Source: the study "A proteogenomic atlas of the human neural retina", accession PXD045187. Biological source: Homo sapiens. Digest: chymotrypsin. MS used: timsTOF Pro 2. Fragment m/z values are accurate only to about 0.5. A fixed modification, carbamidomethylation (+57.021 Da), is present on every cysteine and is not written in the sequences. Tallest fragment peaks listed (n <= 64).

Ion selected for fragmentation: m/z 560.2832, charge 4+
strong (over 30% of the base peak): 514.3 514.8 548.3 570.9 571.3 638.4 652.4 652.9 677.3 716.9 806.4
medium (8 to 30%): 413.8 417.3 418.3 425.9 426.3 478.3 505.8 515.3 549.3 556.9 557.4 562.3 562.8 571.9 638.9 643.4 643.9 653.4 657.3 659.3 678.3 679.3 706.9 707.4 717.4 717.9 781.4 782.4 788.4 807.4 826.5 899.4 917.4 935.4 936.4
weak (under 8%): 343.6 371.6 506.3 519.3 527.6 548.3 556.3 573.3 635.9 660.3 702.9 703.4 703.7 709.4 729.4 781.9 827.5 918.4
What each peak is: 570.9 = b(11)^2+, 677.3 = y(5), 716.9 = b(13)^2+, 652.4 = b(12)^2+, 806.4 = y(6), 548.3 = y(4), 514.3 = b(10)^2+, 807.4 = y(6) M+1, 781.4 = b(14)^2+, 417.3 = y(3), 678.3 = y(5) M+1, 788.4 = y(6)-H2O, 935.4 = y(7), 917.4 = y(7)-H2O, 659.3 = y(5)-H2O, 418.3 = y(3) M+1
Peptide matches:
- KGQGKSRLGDLYEEEMREL - 0.99
Chemical formula: C94H156N28O33S | Calculated mass: 2237.1110 Da | Error: -3.3 ppm | Intensity explained: 49% | Bonds covered: 7 of 18 | Source protein: Vimentin (VIM, P08670) | Measured neutral mass: 2237.104 Da | Residues whose order the peaks leave open: K1-D10, R17-L19